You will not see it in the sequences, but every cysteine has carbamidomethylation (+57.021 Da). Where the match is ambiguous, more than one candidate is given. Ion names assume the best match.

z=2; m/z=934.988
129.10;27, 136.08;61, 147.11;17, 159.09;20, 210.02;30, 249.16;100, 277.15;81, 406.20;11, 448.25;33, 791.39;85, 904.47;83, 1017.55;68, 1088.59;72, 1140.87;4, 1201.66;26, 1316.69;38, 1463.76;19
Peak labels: y1 = 147.11; y4 = 448.25; y7 = 791.39; y8 = 904.47; y9 = 1017.55; y10 = 1088.59; y11 = 1201.66; y12 = 1316.69; y13 = 1463.76; b2 = 277.15; b3 = 406.20; y1-H2O = 129.10; a2 = 249.16; imm(Y) = 136.08
Peptide: LYEFDLALLSQQSDVK
Probability correct: 99%
Theoretical neutral mass: 1867.9567 Da
Explained intensity: 93%
Bond coverage: 10 of 15
Protein: Uncharacterized protein (PP_3106, Q88I93)
Residues: 44-59
Species: Pseudomonas putida

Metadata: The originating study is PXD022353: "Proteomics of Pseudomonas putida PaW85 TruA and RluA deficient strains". This one is from Pseudomonas putida KT2440. Sample details: strain: PaW85 (KT2440 isogenic); material: whole cells; genotype: truA deletion; medium: M9 glucose + casamino acids; time: mid-log phase. The protease here was trypsin. Spectra from LTQ Orbitrap XL.